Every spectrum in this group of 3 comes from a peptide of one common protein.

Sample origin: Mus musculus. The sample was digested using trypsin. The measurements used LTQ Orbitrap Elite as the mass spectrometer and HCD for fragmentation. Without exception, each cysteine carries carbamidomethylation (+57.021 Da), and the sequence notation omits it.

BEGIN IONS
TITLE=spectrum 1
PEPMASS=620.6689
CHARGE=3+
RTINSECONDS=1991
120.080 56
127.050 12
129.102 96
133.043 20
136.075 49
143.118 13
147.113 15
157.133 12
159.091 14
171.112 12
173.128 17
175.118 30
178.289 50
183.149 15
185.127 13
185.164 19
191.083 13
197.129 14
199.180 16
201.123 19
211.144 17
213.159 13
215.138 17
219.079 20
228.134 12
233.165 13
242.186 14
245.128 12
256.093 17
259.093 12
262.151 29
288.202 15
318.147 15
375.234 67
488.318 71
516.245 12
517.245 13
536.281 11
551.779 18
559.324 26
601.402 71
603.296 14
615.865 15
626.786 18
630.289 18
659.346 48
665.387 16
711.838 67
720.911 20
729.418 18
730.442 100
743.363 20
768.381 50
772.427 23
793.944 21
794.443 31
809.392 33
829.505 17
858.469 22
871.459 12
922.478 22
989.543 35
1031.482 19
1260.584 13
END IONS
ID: GSEEQVLKCVELLLSR
Assignment confidence: confident, 99%
Annotation: b2-H2O at 127.050; C(cam) immonium at 133.043; int. LS-CO at 173.128; y1 at 175.118; int. VL-CO at 185.164; int. LS at 201.123; int. VL at 213.159; int. QV at 228.134; int. LK at 242.186; y2-NH3 at 245.128; b3-H2O at 256.093; int. EE at 259.093; y2 at 262.151; y3 at 375.234; y4 at 488.318; b9^2+ at 516.245; int. KCVE at 517.245; y9^2+ at 559.324; y5 at 601.402; y10^2+ at 615.865; b11^2+ at 630.289; y12-NH3^2+ at 720.911; y12^2+ at 729.418; y6 at 730.442; b7 at 743.363; y13^2+ at 793.944; y13^2+ isotope at 794.443; y7 at 829.505; y14^2+ at 858.469; b8 at 871.459; y8 at 989.543; b9 at 1031.482

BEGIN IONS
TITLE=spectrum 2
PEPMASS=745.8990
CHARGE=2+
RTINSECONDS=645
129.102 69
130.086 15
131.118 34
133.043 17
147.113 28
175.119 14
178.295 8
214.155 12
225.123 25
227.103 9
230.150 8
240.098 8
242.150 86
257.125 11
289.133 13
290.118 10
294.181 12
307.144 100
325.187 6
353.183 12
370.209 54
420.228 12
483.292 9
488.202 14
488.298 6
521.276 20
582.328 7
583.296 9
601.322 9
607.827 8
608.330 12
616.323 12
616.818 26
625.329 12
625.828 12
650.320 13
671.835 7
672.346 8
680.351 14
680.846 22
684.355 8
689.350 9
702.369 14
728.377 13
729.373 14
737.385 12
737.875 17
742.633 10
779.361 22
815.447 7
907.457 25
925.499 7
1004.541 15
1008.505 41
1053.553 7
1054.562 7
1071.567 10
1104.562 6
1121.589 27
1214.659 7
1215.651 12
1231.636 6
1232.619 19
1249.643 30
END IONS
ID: LQQLTKEETICK
Assignment confidence: confident, 99%
Annotation: y1-H2O at 129.102; y1-NH3 at 130.086; C(cam) immonium at 133.043; y1 at 147.113; a2 at 214.155; b2-NH3 at 225.123; int. TK at 230.150; b2 at 242.150; int. QQ at 257.125; y2-H2O at 289.133; y2-NH3 at 290.118; y2 at 307.144; b3-NH3 at 353.183; b3 at 370.209; y3 at 420.228; b4 at 483.292; y4 at 521.276; y10-H2O^2+ at 616.323; y10-NH3^2+ at 616.818; y10^2+ at 625.329; y10^2+ isotope at 625.828; y5 at 650.320; y11-H2O^2+ at 680.351; y11-NH3^2+ at 680.846; y11^2+ at 689.350; parent-NH3^2+ at 737.385; y6 at 779.361; y7 at 907.457; y8 at 1008.505; b9-H2O at 1053.553; b9-H2O isotope at 1054.562; b9 at 1071.567; y9-NH3 at 1104.562; y9 at 1121.589; y10-H2O at 1231.636; y10-NH3 at 1232.619; y10 at 1249.643

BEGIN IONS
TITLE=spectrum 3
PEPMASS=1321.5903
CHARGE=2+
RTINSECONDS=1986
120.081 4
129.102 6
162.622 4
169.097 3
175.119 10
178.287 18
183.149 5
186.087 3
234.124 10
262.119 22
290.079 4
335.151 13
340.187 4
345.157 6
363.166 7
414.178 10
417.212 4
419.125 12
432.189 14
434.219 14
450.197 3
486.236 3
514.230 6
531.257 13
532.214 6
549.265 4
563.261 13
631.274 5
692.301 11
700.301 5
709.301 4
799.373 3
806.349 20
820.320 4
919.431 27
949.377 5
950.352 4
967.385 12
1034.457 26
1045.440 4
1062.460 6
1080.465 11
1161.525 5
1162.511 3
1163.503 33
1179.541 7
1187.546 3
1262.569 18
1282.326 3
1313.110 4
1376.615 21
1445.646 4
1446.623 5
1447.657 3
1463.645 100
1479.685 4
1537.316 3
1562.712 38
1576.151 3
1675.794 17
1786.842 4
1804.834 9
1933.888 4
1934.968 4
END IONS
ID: NFTSVCEELVSNVEDLNEEVCR
Assignment confidence: confident, 99%
Annotation: F immonium at 120.081; y1 at 175.119; a2 at 234.124; b2 at 262.119; int. CE at 290.079; y2 at 335.151; b3-H2O at 345.157; b3 at 363.166; int. CEE at 419.125; b4-H2O at 432.189; y3 at 434.219; b4 at 450.197; b5-H2O at 531.257; b5 at 549.265; y4 at 563.261; y5 at 692.301; b6 at 709.301; y6 at 806.349; b7-H2O at 820.320; y7 at 919.431; b8-H2O at 949.377; b8-NH3 at 950.352; b8 at 967.385; y8 at 1034.457; b9-H2O at 1062.460; b9 at 1080.465; b10-H2O at 1161.525; b10-NH3 at 1162.511; y9 at 1163.503; b10 at 1179.541; y10 at 1262.569; y11 at 1376.615; y12-H2O at 1445.646; y12-NH3 at 1446.623; y12 at 1463.645; b13 at 1479.685; y13 at 1562.712; y14 at 1675.794; y15-H2O at 1786.842; y15 at 1804.834; y16 at 1933.888

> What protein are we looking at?
Ankyrin repeat, SAM and basic leucine zipper domain-containing protein 1 (Asz1, Q8VD46).

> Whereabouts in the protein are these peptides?
GSEEQVLKCVELLLSR (123-138), LQQLTKEETICK (245-256), NFTSVCEELVSNVEDLNEEVCR (397-418).

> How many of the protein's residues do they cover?
11% coverage, from 50 of 475 residues.